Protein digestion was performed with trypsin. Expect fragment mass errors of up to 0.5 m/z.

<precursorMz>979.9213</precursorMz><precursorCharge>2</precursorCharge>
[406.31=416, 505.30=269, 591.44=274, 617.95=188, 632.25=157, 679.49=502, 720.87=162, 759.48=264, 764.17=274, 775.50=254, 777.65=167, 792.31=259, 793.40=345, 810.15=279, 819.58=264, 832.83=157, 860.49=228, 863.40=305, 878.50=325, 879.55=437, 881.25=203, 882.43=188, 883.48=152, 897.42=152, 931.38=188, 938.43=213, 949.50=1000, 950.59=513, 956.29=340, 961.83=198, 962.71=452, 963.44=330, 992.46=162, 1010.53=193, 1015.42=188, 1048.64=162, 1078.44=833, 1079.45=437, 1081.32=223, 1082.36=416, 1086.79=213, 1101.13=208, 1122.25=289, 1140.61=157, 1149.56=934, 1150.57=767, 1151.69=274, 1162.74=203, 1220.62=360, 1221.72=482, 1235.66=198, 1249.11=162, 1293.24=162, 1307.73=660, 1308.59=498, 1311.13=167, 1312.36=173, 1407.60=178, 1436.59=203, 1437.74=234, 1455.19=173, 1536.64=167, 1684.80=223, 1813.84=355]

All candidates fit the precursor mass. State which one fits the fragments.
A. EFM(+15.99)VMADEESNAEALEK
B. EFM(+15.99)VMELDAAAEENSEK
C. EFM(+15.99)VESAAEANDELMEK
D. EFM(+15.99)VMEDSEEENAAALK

Answer: C (EFM(+15.99)VESAAEANDELMEK). Count of matched b and y ions: 2 for A, 2 for B, 12 for C and 1 for D.

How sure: confident
Fragment ions:
ion	m/z
y8	949.50
y10	1149.56
y9	1078.44
y10 isotope	1150.57
y12	1307.73
y8 isotope	950.59
y12 isotope	1308.59
y9 isotope	1079.45
b3-H2O	406.31
y11	1220.62
y7	878.50
b8-H2O	863.40
b7	810.15
y6	764.17
b4-H2O	505.30
b7-H2O	792.31
y7-H2O	860.49
b10	1081.32
b8	881.25
y13	1436.59
b9	1010.53
y8-H2O	931.38
b9-H2O	992.46
y5-NH3	632.25